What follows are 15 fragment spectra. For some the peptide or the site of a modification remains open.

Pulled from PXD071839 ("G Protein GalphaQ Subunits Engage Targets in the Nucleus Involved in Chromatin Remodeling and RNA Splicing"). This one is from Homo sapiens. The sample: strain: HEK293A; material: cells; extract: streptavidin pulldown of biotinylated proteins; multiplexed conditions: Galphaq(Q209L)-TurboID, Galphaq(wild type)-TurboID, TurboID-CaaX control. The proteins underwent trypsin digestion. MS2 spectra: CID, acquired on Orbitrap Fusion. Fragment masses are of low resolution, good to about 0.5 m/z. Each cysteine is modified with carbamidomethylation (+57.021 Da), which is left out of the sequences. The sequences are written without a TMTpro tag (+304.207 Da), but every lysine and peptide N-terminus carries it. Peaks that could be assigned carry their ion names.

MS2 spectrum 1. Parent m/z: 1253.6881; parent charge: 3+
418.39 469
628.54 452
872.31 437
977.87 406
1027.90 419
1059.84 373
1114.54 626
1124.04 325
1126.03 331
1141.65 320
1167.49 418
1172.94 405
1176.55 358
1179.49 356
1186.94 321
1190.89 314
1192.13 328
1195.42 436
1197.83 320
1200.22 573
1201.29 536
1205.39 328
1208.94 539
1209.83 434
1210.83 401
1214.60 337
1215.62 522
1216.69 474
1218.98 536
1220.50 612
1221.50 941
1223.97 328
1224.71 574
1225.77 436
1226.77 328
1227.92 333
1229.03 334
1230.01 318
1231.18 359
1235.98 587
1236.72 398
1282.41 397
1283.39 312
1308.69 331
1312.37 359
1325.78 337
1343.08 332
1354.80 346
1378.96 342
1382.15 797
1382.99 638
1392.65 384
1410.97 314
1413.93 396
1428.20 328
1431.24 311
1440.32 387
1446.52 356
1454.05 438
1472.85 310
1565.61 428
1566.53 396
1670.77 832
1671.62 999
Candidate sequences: not identified

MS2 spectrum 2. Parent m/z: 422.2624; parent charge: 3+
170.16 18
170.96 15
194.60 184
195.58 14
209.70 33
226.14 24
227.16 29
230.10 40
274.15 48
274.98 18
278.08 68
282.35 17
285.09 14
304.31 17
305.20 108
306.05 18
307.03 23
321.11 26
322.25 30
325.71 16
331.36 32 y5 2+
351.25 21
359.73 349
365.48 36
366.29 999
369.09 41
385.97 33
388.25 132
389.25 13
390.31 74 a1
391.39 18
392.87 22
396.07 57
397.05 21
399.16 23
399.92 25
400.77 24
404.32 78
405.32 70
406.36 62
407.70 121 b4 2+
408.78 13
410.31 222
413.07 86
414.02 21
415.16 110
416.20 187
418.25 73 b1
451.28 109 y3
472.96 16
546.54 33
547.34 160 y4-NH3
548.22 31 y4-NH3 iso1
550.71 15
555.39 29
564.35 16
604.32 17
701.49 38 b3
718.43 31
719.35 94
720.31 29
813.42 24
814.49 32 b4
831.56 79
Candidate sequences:
#1 IWPLYLR (confidence 0.25)
#2 NGAGPIK (confidence 0.10)
#3 other (confidence 0.65)
More than one sequence is compatible with the scan.

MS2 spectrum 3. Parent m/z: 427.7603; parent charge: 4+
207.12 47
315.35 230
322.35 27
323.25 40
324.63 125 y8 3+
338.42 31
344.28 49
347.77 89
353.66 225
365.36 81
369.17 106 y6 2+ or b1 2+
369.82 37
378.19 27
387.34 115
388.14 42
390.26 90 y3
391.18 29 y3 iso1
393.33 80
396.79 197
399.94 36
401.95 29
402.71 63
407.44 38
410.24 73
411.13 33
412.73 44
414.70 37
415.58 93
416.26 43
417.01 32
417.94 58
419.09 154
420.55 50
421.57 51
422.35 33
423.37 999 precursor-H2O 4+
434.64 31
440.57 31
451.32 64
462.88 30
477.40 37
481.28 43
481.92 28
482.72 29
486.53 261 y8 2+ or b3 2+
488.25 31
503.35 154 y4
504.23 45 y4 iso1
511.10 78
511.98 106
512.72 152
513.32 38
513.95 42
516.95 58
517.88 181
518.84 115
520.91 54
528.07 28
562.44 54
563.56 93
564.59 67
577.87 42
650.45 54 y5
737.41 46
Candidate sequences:
#1 KPHSFLSQR (confidence 0.50)
#2 other (confidence 0.50)

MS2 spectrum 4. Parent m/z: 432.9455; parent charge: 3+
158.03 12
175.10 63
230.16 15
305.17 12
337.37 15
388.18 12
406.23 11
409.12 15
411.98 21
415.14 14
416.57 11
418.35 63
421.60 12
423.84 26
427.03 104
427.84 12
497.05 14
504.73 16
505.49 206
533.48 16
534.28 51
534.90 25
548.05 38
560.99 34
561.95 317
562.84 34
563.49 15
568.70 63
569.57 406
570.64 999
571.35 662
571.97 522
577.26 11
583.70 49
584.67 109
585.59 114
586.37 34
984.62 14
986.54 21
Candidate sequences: no confident match

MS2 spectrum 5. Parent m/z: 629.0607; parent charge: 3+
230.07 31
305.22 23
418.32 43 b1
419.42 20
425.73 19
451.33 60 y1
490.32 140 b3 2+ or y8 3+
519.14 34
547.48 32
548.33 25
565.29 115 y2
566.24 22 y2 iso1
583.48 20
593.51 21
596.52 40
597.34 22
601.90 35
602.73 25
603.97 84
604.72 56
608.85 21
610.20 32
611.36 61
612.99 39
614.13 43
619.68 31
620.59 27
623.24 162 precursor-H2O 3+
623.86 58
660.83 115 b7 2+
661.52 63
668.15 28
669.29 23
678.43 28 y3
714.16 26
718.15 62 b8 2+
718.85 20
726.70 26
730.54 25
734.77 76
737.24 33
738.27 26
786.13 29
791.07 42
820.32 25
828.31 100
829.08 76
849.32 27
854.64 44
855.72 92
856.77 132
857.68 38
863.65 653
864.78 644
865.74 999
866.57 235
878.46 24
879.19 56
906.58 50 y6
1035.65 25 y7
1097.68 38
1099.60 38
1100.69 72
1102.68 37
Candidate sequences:
#1 LKEGGNINK (confidence 0.98)
Elemental formula: C65[13C]21H148N16[15N]6O23
Share of listed intensity explained: 15%
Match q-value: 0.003

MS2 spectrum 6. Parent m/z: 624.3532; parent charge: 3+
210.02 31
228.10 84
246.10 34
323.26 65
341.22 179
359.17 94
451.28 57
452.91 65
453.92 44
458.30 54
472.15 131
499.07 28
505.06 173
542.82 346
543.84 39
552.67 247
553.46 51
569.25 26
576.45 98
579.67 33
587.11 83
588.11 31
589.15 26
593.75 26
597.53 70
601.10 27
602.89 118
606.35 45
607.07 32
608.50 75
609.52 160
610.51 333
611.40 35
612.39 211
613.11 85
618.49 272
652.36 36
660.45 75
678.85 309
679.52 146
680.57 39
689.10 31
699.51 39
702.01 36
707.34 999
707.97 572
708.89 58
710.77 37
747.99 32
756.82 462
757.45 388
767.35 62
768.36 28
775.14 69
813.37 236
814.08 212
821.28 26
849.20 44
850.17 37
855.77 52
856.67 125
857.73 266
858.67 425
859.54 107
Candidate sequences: no reliable match

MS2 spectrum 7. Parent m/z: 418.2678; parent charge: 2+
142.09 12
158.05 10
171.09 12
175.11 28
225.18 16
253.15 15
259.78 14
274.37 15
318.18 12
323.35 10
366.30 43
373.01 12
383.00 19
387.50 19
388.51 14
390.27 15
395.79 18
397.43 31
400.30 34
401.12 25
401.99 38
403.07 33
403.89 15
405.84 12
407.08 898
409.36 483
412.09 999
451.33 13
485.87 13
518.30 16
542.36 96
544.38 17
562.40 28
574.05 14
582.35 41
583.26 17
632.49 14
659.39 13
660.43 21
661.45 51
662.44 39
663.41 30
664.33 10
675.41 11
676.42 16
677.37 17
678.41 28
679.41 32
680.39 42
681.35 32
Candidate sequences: none found

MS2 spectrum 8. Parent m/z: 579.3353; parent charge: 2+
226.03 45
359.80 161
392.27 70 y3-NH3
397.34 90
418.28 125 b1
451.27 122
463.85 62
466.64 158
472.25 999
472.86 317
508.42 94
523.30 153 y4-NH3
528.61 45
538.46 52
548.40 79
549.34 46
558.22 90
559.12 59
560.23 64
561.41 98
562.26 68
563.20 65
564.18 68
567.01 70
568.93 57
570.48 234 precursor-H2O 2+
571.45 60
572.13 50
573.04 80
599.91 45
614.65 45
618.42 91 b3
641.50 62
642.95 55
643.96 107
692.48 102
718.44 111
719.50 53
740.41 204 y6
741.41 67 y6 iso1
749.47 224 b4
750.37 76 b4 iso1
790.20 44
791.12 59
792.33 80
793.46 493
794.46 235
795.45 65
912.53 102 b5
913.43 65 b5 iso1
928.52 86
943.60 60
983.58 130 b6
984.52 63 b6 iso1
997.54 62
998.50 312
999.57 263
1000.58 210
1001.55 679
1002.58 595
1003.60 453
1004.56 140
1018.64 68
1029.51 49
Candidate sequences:
#1 LSLMYAR (confidence 0.70)
#2 other (confidence 0.30)

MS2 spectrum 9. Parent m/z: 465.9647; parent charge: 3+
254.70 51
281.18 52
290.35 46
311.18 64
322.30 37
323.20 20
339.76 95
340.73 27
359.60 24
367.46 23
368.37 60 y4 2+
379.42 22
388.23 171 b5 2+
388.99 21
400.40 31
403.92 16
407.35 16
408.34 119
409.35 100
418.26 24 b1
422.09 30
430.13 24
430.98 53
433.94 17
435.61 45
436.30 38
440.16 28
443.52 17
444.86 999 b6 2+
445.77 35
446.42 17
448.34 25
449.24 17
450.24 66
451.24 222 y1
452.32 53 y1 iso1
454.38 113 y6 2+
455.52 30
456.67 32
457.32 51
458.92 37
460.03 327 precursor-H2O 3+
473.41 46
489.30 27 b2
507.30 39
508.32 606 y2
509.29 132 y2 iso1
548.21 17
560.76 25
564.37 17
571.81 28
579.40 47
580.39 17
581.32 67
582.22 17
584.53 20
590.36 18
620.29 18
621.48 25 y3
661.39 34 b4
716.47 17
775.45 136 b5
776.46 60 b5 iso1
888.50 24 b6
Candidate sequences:
#1 IATANLGK (confidence 0.95)
Elemental formula: C50[13C]14H112N12[15N]4O17
Share of listed intensity explained: 64%
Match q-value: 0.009

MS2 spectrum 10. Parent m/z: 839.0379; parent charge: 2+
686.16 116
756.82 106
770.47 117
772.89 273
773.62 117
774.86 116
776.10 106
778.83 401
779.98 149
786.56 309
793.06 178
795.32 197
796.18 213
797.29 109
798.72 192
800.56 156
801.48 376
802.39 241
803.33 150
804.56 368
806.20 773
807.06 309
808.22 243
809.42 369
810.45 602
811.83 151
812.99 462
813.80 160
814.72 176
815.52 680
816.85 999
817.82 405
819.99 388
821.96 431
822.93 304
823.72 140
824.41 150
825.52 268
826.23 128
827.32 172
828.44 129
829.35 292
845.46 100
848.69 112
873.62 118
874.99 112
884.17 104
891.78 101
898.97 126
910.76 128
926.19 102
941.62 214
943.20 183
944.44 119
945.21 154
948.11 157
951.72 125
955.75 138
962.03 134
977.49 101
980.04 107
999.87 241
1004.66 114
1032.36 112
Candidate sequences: unidentified

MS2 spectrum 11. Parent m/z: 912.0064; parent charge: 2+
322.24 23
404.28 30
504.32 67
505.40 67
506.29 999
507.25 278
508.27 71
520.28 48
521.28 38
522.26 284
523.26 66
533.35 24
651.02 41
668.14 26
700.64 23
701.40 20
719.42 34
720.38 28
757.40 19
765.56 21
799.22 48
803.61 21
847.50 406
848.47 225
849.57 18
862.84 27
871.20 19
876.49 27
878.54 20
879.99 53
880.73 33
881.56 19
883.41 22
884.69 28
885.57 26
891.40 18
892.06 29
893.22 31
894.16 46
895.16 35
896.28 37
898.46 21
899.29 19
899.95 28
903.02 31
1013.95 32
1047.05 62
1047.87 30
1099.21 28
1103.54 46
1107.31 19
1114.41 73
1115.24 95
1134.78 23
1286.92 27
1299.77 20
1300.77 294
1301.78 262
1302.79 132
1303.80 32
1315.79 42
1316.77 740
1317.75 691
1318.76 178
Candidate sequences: no peptide assigned

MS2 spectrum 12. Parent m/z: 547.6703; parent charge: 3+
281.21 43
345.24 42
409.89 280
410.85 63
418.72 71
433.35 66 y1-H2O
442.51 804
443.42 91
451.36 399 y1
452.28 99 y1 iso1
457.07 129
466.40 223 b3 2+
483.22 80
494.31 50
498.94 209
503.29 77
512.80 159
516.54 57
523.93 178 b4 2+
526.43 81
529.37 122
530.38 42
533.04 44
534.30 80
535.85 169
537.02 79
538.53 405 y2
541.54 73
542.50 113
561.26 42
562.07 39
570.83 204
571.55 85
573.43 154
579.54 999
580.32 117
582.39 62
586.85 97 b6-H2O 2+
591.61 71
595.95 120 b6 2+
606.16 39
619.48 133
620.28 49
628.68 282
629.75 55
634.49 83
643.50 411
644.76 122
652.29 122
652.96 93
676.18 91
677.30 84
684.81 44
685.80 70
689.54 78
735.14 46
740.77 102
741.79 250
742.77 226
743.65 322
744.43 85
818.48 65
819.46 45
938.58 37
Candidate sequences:
#1 KGHDGSK (confidence 0.65)
#2 other (confidence 0.35)

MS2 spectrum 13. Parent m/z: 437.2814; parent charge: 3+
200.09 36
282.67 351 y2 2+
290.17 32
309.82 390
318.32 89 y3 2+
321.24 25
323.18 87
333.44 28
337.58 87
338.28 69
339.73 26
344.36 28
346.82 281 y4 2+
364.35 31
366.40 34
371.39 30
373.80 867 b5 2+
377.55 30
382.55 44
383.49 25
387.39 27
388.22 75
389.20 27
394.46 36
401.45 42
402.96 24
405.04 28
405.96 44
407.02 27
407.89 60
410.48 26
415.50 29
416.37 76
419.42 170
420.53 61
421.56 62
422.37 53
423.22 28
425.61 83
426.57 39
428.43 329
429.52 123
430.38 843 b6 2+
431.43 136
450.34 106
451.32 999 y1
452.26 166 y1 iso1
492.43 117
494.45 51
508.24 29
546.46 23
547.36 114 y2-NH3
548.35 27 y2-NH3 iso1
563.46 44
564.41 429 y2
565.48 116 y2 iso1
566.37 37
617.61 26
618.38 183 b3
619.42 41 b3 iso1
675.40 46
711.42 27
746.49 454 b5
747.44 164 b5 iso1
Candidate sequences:
#1 ALEGALK (confidence 0.65)
#2 other (confidence 0.35)

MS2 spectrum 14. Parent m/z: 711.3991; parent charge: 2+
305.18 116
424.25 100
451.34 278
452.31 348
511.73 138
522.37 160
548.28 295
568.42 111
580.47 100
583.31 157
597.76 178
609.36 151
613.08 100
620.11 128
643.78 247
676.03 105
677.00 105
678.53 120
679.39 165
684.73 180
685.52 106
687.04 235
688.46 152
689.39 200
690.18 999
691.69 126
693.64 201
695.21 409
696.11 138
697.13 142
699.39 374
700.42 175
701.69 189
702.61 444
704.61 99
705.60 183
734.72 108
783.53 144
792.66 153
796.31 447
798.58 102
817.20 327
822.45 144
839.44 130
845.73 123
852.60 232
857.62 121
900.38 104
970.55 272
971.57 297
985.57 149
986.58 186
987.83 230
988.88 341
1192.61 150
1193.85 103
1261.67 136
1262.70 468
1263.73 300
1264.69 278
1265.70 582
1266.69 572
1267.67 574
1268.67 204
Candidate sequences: not identified

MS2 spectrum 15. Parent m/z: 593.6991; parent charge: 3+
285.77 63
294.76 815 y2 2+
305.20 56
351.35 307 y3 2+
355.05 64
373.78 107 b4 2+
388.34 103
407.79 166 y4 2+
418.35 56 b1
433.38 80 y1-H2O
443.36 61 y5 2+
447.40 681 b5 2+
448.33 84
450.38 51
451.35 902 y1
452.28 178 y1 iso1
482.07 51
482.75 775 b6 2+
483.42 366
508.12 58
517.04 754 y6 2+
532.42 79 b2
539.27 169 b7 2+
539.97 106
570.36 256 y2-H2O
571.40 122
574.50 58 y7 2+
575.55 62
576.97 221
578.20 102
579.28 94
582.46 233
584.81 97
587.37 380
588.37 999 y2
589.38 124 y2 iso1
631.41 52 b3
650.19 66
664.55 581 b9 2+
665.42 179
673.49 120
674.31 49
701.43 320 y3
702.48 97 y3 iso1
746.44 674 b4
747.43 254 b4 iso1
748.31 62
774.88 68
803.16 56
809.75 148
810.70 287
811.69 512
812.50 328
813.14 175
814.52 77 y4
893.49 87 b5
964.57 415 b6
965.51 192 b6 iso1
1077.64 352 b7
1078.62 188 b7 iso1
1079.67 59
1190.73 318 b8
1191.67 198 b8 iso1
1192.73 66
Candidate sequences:
#1 LNVDFALIHK selected as M+1 (confidence 0.90)
Elemental formula: C71[13C]14H138N16[15N]4O20
Share of listed intensity explained: 70%